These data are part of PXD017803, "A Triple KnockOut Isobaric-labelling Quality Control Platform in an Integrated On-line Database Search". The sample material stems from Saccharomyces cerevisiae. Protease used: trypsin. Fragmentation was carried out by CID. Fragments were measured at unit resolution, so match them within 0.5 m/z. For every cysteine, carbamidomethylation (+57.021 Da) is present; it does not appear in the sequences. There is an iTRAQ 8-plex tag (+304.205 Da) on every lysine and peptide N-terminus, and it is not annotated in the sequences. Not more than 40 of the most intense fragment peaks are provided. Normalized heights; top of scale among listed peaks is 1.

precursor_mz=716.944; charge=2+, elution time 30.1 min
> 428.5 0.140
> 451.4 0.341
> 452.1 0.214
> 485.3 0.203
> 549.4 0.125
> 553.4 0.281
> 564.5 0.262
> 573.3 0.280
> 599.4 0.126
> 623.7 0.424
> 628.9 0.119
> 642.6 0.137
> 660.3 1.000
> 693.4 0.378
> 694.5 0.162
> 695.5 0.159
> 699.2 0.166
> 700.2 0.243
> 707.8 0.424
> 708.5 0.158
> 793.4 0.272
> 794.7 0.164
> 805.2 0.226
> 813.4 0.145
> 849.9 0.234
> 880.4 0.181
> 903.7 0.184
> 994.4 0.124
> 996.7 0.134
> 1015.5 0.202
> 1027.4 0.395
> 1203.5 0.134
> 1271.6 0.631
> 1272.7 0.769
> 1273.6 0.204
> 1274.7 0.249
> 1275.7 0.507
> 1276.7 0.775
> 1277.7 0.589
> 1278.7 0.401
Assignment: TTLNAINLLR, probability 90%
Modifications: only the fixed ones
Molecular formula: C56[13C]7H113N18[15N]O18
Share of listed intensity explained: 10%
Bond coverage: 2 of 9
Protein: NET1-associated nuclear protein 1 (NAN1, Q02931)
Peak identities: [(707.8, "precursor-H2O++"), (1027.4, "y_9"), (1015.5, "b_7-NH3"), (813.4, "y_7")]